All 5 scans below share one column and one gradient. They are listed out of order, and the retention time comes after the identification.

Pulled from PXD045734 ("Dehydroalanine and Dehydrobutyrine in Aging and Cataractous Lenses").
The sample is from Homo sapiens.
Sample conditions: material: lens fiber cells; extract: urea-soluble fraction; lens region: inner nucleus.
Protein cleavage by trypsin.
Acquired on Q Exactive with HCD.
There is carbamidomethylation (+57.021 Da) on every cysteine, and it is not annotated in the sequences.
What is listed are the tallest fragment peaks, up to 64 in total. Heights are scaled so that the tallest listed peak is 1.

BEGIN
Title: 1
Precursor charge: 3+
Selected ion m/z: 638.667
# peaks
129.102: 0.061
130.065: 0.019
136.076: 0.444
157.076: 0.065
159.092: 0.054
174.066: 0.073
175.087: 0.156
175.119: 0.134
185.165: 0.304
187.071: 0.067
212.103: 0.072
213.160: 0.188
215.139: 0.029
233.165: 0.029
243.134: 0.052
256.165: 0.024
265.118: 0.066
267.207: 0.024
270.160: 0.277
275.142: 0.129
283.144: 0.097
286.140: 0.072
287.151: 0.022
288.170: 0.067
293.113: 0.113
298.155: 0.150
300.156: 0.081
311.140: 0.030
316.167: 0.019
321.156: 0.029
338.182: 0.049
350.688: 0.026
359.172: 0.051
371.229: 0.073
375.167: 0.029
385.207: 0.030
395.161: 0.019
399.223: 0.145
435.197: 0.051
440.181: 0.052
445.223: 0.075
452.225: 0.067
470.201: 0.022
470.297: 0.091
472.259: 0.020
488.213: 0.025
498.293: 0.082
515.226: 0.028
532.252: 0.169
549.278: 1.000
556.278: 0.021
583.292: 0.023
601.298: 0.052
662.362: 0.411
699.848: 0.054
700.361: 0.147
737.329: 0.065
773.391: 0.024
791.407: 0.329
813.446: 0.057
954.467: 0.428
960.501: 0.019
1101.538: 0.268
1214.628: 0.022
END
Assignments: Imm-Y (136.076) | Imm-W (159.092) | y1 (175.119) | a2 (185.165) | EG internal (187.071) | PN internal (212.103) | b2 (213.160) | LE-CO internal (215.139) | LE internal (243.134) | YE-CO internal (265.118) | y4^2 (275.142) | FY-CO internal (283.144) | EGV internal (286.140) | W(+15.99)I-CO internal (288.170) | YE internal (293.113) | LEG internal (300.156) | FY internal (311.140) | W(+15.99)I internal (316.167) | y2-NH3 (321.156) | y2 (338.182) | GVW(+15.99) internal (359.172) | a4 (371.229) | PNY internal (375.167) | b4 (399.223) | y3-NH3 (435.197) | FYE internal (440.181) | y3 (452.225) | a5 (470.297) | GVW(+15.99)I internal (472.259) | EGVW(+15.99) internal (488.213) | b5 (498.293) | y4-NH3 (532.252) | y4 (549.278) | y5 (662.362) | y10-H2O^2 (699.848) | b6 (700.361) | y6-H2O (773.391) | y6 (791.407) | b7 (813.446) | y7 (954.467) | y8 (1101.538) | y9 (1214.628)
Candidate: VLEGVW(+15.99)IFYELPNYR, 0.90
Elution time: 64.2 minutes

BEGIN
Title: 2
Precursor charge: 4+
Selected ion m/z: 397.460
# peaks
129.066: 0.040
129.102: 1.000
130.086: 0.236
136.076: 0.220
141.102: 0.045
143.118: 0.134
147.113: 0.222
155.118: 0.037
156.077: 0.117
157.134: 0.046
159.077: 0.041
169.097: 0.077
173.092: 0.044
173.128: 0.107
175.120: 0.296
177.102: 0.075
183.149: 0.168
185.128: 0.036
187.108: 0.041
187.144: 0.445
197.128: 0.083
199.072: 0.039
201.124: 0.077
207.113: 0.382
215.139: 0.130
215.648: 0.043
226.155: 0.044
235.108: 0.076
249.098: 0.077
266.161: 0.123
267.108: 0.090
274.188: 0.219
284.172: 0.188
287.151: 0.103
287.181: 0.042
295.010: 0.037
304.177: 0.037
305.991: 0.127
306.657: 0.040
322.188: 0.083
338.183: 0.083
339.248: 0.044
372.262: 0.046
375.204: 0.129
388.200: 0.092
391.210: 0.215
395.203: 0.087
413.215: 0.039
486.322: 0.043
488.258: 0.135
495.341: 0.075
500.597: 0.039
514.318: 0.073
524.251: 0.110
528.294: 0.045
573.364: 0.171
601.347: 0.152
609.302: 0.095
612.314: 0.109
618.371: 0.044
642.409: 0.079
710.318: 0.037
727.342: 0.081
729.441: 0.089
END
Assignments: y1-H2O (129.102) | y1-NH3 (130.086) | y1 (147.113) | y3^2 (207.113) | b2 (235.108) | y2-H2O (266.161) | y2 (284.172) | y5^2 (306.657) | b3 (391.210) | y3-H2O (395.203) | y3 (413.215) | b4 (488.258) | RPIK internal (495.341) | y12^3 (500.597) | FRPI internal (514.318) | y4-NH3 (524.251) | b5 (601.347) | y5 (612.314) | y6-NH3 (710.318) | y6 (727.342) | b6 (729.441)
Candidate: SFRPIKMDAQEHK, 0.99
Elution time: 29.6 minutes

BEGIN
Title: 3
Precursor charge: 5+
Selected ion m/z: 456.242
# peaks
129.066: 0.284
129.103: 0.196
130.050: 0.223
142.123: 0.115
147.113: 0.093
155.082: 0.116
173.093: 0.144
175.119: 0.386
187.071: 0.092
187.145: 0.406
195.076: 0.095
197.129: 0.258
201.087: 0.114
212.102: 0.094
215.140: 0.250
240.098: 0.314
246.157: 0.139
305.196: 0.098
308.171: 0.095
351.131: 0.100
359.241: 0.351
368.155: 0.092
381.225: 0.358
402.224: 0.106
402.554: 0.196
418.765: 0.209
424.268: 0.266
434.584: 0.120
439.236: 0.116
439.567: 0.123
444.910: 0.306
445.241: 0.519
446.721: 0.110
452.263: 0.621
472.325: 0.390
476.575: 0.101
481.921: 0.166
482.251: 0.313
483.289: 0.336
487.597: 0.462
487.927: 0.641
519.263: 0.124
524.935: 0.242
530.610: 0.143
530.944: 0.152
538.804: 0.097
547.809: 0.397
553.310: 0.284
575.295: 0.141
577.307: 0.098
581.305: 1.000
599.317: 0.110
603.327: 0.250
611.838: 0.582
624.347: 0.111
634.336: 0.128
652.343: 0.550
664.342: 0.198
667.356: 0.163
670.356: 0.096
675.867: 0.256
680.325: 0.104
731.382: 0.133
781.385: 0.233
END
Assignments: AE-CO internal (173.093) | y1 (175.119) | AE internal (201.087) | a2 (215.140) | y2 (246.157) | y5^2 (305.196) | y3 (359.241) | b3-H2O (381.225) | y7^2 (418.765) | b4-H2O (452.263) | y4 (472.325) | y8^2 (483.289) | y9-H2O^2 (538.804) | y9^2 (547.809) | b5-H2O (581.305) | b5 (599.317) | y10-NH3^2 (603.327) | y10^2 (611.838) | b6-H2O (652.343) | y11-NH3^2 (667.356) | b6 (670.356) | y11^2 (675.867) | y12-NH3^2 (731.382) | b7-H2O (781.385)
Candidate: EIRAEAEQQQQ(+0.98)ERAHLLAR, 0.95
Elution time: 32.9 minutes

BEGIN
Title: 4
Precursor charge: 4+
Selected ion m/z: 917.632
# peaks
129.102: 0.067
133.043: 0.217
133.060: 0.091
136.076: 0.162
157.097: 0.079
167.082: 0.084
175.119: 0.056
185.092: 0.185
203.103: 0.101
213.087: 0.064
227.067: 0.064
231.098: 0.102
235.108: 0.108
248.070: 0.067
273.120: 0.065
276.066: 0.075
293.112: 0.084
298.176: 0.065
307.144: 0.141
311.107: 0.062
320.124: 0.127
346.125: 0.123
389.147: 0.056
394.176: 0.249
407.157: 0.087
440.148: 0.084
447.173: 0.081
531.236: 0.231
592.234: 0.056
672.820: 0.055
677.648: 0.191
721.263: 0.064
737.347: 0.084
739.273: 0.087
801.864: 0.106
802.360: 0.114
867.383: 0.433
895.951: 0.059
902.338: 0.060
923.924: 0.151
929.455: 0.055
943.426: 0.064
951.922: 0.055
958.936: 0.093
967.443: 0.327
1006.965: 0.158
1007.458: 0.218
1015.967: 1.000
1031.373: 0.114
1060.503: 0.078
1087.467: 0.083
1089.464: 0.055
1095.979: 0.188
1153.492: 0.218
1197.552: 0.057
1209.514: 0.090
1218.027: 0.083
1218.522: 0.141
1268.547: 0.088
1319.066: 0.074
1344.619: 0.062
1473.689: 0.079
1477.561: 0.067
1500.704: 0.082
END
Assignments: y1-H2O (129.102) | Imm-C(cam) (133.043) | Imm-Y (136.076) | PS-CO internal (157.097) | PS-H2O internal (167.082) | PS internal (185.092) | TT internal (203.103) | ET-H2O internal (213.087) | ET internal (231.098) | FS internal (235.108) | SC internal (248.070) | SGQ internal (273.120) | DC internal (276.066) | YE internal (293.112) | PSI internal (298.176) | y2 (307.144) | M(+15.99)Y internal (311.107) | b3 (320.124) | TED internal (346.125) | b4-H2O (389.147) | y3 (394.176) | b4 (407.157) | M(+15.99)YE internal (440.148) | TTED internal (447.173) | y4 (531.236) | b6 (592.234) | y10^2 (672.820) | y16^3 (677.648) | b7-H2O (721.263) | y11^2 (737.347) | b7 (739.273) | y12^2 (801.864) | y12^2 isotope (802.360) | y13^2 (867.383) | b8 (902.338) | y14^2 (923.924) | y7 (929.455) | y15-NH3^2 (958.936) | y15^2 (967.443) | y16-H2O^2 (1006.965) | y16-NH3^2 (1007.458) | y16^2 (1015.967) | b9 (1031.373) | y8 (1060.503) | y17-NH3^2 (1087.467) | y17^2 (1095.979) | y18^2 (1153.492) | y9 (1197.552) | y19-NH3^2 (1209.514) | y19^2 (1218.027) | y19^2 isotope (1218.522) | y20^2 (1268.547) | y21^2 (1319.066) | y10 (1344.619) | y11 (1473.689) | b13 (1477.561)
Candidate: GDFSGQM(+15.99)YETTEDCPSIMEQ(+0.98)FHMREIHSCK, 0.99
Elution time: 46.7 minutes

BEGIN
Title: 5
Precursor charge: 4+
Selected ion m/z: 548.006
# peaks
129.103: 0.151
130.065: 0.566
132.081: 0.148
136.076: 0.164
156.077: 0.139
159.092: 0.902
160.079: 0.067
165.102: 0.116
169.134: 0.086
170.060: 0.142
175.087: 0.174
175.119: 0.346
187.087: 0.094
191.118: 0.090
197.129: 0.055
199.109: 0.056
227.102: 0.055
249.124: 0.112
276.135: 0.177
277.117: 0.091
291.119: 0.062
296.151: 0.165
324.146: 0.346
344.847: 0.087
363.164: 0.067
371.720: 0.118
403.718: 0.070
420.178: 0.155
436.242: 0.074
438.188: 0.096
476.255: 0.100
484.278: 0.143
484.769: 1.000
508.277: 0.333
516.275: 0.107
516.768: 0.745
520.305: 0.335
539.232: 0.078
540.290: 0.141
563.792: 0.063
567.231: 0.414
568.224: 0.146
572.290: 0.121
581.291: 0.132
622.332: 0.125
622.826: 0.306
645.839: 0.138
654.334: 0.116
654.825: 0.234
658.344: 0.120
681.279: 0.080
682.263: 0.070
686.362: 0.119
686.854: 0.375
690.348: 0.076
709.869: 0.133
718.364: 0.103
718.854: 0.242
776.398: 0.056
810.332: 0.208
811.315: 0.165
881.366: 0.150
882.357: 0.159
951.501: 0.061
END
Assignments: Imm-W (159.092) | y1 (175.119) | GAF internal (276.135) | a2 (296.151) | b2 (324.146) | y8^3 (344.847) | y6-CH4SO^2 (371.720) | y6^2 (403.718) | b3-H2O (420.178) | b3 (438.188) | y8-CH4SO^2 (484.769) | y8^2 (516.768) | b4 (567.231) | y9-H2O^2 (572.290) | y9^2 (581.291) | y10-CH4SO^2 (622.826) | y10^2 (654.825) | y11-CH4SO^2 (658.344) | y12-CH4SO^2 (686.854) | y11^2 (690.348) | y12^2 (718.854) | b6 (810.332) | b7 (881.366)
Candidate: HWNEWGAFQ(+0.98)PQ(+0.98)M(+15.99)QSLRR, 0.85; HWNEWGAFQ(+0.98)PQM(+15.99)Q(+0.98)SLRR, 0.10
The fragments leave the site open.
Elution time: 46.2 minutes